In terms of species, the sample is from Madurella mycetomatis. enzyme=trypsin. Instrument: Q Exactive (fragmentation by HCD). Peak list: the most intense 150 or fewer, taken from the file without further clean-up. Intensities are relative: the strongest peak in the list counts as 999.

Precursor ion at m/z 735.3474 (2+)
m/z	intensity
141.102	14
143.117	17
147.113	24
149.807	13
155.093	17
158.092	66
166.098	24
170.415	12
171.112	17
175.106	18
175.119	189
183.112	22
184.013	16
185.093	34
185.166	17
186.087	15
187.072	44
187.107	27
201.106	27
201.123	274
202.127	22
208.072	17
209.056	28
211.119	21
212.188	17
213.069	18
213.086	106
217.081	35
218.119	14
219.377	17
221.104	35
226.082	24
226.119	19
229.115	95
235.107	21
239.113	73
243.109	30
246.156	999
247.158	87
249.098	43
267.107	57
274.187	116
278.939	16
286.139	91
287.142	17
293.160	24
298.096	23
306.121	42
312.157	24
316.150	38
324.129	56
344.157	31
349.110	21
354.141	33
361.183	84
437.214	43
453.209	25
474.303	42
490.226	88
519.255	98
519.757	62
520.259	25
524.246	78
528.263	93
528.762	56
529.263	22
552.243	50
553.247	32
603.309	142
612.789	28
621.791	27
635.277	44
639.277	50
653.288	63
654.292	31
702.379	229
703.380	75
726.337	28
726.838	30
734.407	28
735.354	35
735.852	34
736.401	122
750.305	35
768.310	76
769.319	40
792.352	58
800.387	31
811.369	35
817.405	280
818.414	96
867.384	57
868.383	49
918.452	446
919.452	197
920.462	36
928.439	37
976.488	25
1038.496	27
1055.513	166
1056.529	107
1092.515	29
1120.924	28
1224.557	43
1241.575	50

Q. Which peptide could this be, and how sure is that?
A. DLGEHTDVIEDAR, probability 0.99

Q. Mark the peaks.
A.
| m/z | ion |
|---|---|
| 143.117 | LG-CO internal |
| 158.092 | y1-NH3 |
| 171.112 | LG internal |
| 175.119 | y1 |
| 187.072 | GE internal |
| 201.123 | a2 |
| 202.127 | a2 M+1 |
| 211.119 | HT-CO internal |
| 217.081 | TD internal |
| 221.104 | HT-H2O internal |
| 239.113 | HT internal |
| 246.156 | y2 |
| 247.158 | y2 M+1 |
| 249.098 | EH-H2O internal |
| 267.107 | EH internal |
| 286.139 | b3 |
| 287.142 | b3 M+1 |
| 306.121 | GEH-H2O internal |
| 316.150 | TDV internal |
| 324.129 | GEH internal |
| 344.157 | y3-NH3 |
| 354.141 | HTD internal |
| 361.183 | y3 |
| 437.214 | LGEH internal |
| 453.209 | HTDV internal |
| 490.226 | y4 |
| 519.255 | y9-H2O^2 |
| 519.757 | y9-H2O^2 M+1 |
| 520.259 | y9-H2O^2 M+2 |
| 524.246 | a5 |
| 528.263 | y9^2 |
| 528.762 | y9^2 M+1 |
| 529.263 | y9^2 M+2 |
| 552.243 | b5 |
| 553.247 | b5 M+1 |
| 603.309 | y5 |
| 635.277 | b6-H2O |
| 653.288 | b6 |
| 654.292 | b6 M+1 |
| 702.379 | y6 |
| 703.380 | y6 M+1 |
| 726.337 | prec-H2O^2 |
| 726.838 | prec-NH3^2 |
| 750.305 | b7-H2O |
| 768.310 | b7 |
| 769.319 | b7 M+1 |
| 817.405 | y7 |
| 818.414 | y7 M+1 |
| 867.384 | b8 |
| 868.383 | b8 M+1 |
| 918.452 | y8 |
| 919.452 | y8 M+1 |
| 920.462 | y8 M+2 |
| 1055.513 | y9 |
| 1241.575 | y11 |